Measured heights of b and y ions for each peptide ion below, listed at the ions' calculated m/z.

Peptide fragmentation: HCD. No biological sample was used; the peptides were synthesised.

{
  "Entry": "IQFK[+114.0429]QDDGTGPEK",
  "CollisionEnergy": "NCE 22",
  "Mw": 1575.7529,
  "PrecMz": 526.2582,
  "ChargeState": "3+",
  "mz_values": [147.113,242.150,316.182,373.208,380.211,389.218,430.230,437.725,473.709,495.238,523.749,531.277,574.273,588.299,594.778,631.356,668.312,703.326,715.831,732.342,759.415,818.353,946.411],
  "intensity_values": [2,26,2,2,6,4,6,6,4,8,1,4,2,13,9,3,100,10,2,16,1,12,5],
  "ion": ["y1","b2","b4(2+)","y3","b5(2+)","b3","y4","b6(2+)","y9(2+)","b7(2+)","b8(2+)","y5","b9(2+)","y6","y10(2+)","b4","y11(2+)","y7","b12(2+)","y12(2+)","b5","y8","y9"]
}

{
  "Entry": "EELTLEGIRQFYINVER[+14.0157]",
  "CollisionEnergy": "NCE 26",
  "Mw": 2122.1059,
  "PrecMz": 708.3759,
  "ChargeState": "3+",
  "mz_values": [189.135,259.092,318.177,322.690,372.177,404.222,417.246,473.224,477.756,531.289,585.312,619.836,644.373,676.378,704.888,769.410,807.436,825.952,876.476,933.018,954.504,997.539,1082.563,1169.616],
  "intensity_values": [1,20,1,2,5,2,2,3,1,13,2,20,15,10,71,100,14,78,79,55,4,4,4,2],
  "ion": ["y1","b2","y2","y5(2+)","b3","y6(2+)","y3","b4","y7(2+)","y4","b10(2+)","y9(2+)","y5","y10(2+)","y11(2+)","y12(2+)","y6","y13(2+)","y14(2+)","y15(2+)","y7","y16(2+)","y8","b10"]
}

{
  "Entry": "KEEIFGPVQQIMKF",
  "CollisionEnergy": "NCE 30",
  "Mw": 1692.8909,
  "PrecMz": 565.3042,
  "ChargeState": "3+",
  "mz_values": [166.086,258.145,269.657,294.181,324.174,352.684,387.187,397.715,401.211,425.222,450.745,495.776,500.271,514.774,524.286,538.306,578.803,597.821,635.346,647.340,666.364,704.361,794.423,801.414,893.491,900.483,990.544,1028.541,1047.566,1156.600,1269.684,1400.724],
  "intensity_values": [21,3,1,36,2,6,3,3,15,21,3,13,21,4,5,16,11,2,4,15,23,100,26,2,8,24,3,7,3,6,2,1],
  "ion": ["y1","b2","y4(2+)","y2","b5(2+)","b6(2+)","b3","y6(2+)","b7(2+)","y3","b8(2+)","y8(2+)","b4","b9(2+)","y9(2+)","y4","b10(2+)","y10(2+)","b11(2+)","b5","y5","b6","y6","b7","y7","b8","y8","b9","y9","b10","b11","b12"]
}

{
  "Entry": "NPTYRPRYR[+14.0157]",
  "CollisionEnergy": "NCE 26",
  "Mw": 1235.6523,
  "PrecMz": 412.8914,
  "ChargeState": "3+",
  "mz_values": [189.135,212.103,303.180,443.238,462.762,513.286,561.812],
  "intensity_values": [17,7,21,7,41,90,100],
  "ion": ["y1","b2","y4(2+)","b7(2+)","y6(2+)","y7(2+)","y8(2+)"]
}

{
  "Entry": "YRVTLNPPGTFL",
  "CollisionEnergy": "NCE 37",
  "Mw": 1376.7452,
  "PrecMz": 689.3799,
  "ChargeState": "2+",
  "mz_values": [132.102,279.170,320.172,374.211,419.240,422.737,520.288,534.292,631.345,633.372,747.415,844.468,998.542,1099.589,1246.658],
  "intensity_values": [2,13,5,3,2,3,5,10,42,11,100,6,6,8,2],
  "ion": ["y1","y2","b2","b6(2+)","b3","b7(2+)","b4","y5","y6","b5","b6","b7","b9","b10","b11"]
}

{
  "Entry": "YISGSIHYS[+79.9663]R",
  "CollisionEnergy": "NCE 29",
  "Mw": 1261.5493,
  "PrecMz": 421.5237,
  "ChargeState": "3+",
  "mz_values": [175.119,277.155,321.623,364.187,493.708,642.240],
  "intensity_values": [100,65,23,39,26,32],
  "ion": ["y1","b2","y4(2+)","b3","y8(2+)","y4"]
}